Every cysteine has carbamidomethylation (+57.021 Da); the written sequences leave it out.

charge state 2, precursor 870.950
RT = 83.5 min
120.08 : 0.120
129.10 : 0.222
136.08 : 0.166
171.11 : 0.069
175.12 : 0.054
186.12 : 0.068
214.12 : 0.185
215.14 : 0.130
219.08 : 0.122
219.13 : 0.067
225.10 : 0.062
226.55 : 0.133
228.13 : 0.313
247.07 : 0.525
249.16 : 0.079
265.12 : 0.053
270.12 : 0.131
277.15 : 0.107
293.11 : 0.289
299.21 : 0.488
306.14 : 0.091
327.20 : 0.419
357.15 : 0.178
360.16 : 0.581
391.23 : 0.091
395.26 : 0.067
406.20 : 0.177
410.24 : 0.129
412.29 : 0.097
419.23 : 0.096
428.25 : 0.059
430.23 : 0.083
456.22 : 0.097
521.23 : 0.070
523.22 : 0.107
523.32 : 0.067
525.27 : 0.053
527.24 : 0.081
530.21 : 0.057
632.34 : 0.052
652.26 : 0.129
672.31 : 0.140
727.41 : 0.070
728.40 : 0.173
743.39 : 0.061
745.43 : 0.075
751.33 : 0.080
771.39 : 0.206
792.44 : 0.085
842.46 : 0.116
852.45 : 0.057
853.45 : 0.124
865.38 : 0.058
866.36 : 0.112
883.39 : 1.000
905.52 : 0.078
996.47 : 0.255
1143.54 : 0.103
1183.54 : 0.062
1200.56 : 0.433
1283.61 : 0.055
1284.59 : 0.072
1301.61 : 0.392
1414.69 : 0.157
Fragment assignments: 270.12 (y2), 357.15 (y3), 456.22 (y4), 883.39 (y8), 996.47 (y9), 1143.54 (y10), 1200.56 (y11), 1301.61 (y12), 1414.69 (y13), 171.11 (b2), 228.13 (b3), 327.20 (b4), 865.38 (y8-H2O), 866.36 (y8-NH3), 1183.54 (y11-NH3), 1284.59 (y12-NH3), 523.32 (b6-H2O), 727.41 (b8-H2O), 299.21 (a4), 214.12 (int(GGV)), 215.14 (int(LT)), 225.10 (int(SH)), 306.14 (int(TGF)), 419.23 (int(LTGF)), 527.24 (int(PNSEV)), 120.08 (imm F)
Candidate: IGGVLTGFLPNSEVSHN [high]
Mods: none | Molecular formula: C77H121N21O25 | Theoretical neutral mass: 1739.8842 Da | Matched intensity: 52% | Bond coverage: 11 of 16 | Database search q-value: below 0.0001 | Source protein: (E)-4-hydroxy-3-methyl-but-2-enyl pyrophosphate reductase (Ferpe_1885, H9UEJ1) | Protein's organism: Fervidobacterium pennivorans | Precursor neutral mass: 1739.885 Da | Order not shown by the fragments: I1-G2, P10-E13, H16-N17

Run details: Organism: Fervidobacterium pennivorans DSM 9078. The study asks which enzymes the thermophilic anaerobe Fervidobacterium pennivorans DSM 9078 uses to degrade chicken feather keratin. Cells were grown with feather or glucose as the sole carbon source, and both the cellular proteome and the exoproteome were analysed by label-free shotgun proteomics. Experimental condition: strain: DSM 9078; genome: CP003260. Protease: trypsin. Instrument: Orbitrap Exploris 480.